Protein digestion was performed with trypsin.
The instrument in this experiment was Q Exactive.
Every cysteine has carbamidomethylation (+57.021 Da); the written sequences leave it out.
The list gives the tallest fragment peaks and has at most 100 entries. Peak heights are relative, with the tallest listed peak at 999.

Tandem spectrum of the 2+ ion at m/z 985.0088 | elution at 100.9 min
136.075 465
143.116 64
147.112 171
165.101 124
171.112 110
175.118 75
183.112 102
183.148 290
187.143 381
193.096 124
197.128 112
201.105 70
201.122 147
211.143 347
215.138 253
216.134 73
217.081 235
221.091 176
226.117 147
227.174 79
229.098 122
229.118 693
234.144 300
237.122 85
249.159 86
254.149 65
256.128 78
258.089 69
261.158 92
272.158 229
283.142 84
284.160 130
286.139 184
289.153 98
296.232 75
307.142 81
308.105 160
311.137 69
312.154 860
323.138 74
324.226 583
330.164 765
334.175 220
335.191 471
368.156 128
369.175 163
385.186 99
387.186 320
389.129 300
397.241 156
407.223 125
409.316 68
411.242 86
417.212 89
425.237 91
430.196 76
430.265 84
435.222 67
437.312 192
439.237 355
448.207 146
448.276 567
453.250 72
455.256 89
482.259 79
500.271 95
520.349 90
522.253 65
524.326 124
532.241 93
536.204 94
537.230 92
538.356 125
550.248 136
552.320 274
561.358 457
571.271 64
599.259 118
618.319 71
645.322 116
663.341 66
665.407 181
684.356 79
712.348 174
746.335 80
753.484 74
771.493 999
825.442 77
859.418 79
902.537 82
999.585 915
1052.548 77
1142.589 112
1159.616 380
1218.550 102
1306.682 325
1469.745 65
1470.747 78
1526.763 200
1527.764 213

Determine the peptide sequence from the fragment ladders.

Precursor m/z 985.0088, charge 2+, neutral mass 1968.003 Da.

We read the y series from the C-terminus, starting from water plus a proton (19.018):
y1 147.112: +128.094 = K
y2 234.144: +87.032 = S
y3 335.191: +101.047 = T
y4 448.276: +113.085 = L/I
y5 561.358: +113.082 = L/I
y7 771.493: +210.135 = a gap, perhaps L/I + P
y8 902.537: +131.044 = M
y9 999.585: +97.048 = P
y10 1159.616: +160.031 = C(+57.02)
y11 1306.682: +147.066 = F
y12 1469.745: +163.063 = Y
y13 1526.763: +57.018 = G
Final y -> MH+: 442.25 = residues not identified by this step

b ladder (N-terminus first), start = proton (1.007):
b2 229.118: +228.111 = a gap, perhaps D + L/I, or E + V, or M + P
b3 330.164: +101.046 = T
b5 500.271: +170.107 = a gap, perhaps A + V, or G + L/I

The complement of y 1526.763 lies 113.09 from b 330.164: L/I

What the steps support is <228.111>TLGYFCPM<210.135>LLTSK; they leave the rest open. Leu and Ile weigh the same, so both are written L.

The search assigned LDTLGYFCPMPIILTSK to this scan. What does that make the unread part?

228.111 Da is LD, whose residues add up to 228.111.
210.135 Da is PI, whose residues add up to 210.137.
Its calculated mass is 1968.010 Da, and the precursor gives 1968.003.

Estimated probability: 99%
Peak labels: 136.075 = Y immonium | 143.116 = internal LG-CO | 147.112 = y1+ | 171.112 = internal LG | 183.148 = internal PI-CO | 187.143 = internal TL-CO | 193.096 = internal GY-CO | 197.128 = internal TL-H2O | 201.105 = internal PM-CO | 201.122 = a2+ | 211.143 = internal PI | 215.138 = internal TL | 216.134 = y2-H2O+ | 217.081 = internal DT | 221.091 = internal GY | 227.174 = internal II | 229.098 = internal PM | 229.118 = b2+ | 234.144 = y2+ | 254.149 = internal TLG-H2O | 258.089 = internal CP | 272.158 = internal TLG | 283.142 = internal YF-CO | 308.105 = internal FC | 311.137 = internal YF | 312.154 = b3-H2O+ | 324.226 = internal PII | 330.164 = b3+ | 334.175 = internal LGY | 335.191 = y3+ | 368.156 = internal GYF | 387.186 = internal DTLG | 389.129 = internal CPM | 425.237 = b4-H2O+ | 430.265 = y4-H2O+ | 435.222 = internal TLGY | 437.312 = internal PIIL | 439.237 = internal PMPI | 448.276 = y4+ | 482.259 = b5-H2O+ | 500.271 = b5+ | 538.356 = internal PIILT | 552.320 = internal PMPII | 561.358 = y5+ | 645.322 = b6-H2O+ | 753.484 = y7-H2O+ | 771.493 = y7+ | 902.537 = y8+ | 999.585 = y9+ | 1142.589 = y10-NH3+ | 1159.616 = y10+ | 1306.682 = y11+ | 1469.745 = y12+ | 1470.747 = y12+ isotope | 1526.763 = y13+ | 1527.764 = y13+ isotope